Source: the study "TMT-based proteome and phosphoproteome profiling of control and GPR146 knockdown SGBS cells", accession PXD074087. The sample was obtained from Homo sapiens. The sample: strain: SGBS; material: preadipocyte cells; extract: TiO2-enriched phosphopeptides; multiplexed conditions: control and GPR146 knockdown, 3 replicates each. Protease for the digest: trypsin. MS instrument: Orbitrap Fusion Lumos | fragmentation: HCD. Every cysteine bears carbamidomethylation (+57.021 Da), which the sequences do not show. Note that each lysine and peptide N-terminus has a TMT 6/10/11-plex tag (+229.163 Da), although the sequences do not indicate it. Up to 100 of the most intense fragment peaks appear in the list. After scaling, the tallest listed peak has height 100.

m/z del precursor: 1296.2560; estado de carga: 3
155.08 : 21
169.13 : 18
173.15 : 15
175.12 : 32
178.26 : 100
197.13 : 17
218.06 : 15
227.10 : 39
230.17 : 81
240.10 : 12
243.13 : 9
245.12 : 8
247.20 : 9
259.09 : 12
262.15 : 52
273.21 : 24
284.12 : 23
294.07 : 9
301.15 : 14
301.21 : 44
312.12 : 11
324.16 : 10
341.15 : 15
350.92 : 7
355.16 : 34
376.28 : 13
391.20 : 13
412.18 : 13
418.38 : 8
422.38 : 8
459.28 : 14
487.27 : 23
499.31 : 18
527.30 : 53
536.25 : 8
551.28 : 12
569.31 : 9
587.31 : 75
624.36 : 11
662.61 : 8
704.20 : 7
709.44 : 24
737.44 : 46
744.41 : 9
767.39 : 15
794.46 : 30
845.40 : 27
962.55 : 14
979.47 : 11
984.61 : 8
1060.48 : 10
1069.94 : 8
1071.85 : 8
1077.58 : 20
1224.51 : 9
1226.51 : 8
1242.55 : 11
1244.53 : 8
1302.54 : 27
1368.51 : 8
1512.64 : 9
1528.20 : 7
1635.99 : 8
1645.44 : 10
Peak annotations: y1 +R (175.12); y2 +S (262.15); y3 +E (391.20); y5 +PV (587.31); y7 +EE (845.40); b1 +A (301.21); b3 +PE (527.30); b4 +P (624.36); b5 +L (737.44); b6 +G (794.46); b8 +PA (962.55); b9 +D (1077.58); y2-NH3 (245.12); y5-H2O (569.31); y12-H3PO4 (1302.54); a1 (273.21); a3 (499.31); a5 (709.44); int. GP (155.08); int. PV-CO (169.13); int. PV (197.13); int. PE (227.10); int. EL (243.13); int. EE (259.09); int. PAD (284.12); int. PEP (324.16); int. GPAD (341.15); int. PEQ (355.16); int. PADQ (412.18); int. PLGPAD (551.28); intact tag (230.17)
Call: APEPLGPADQSELGPEQLEAEVGES[Phospho]SDEEPVESR
Chance of being right: 40%
Next best: APEPLGPADQSELGPEQLEAEVGESS[Phospho]DEEPVESR 40%
Protein match: Caveolae-associated protein 3 (CAVIN3, Q969G5)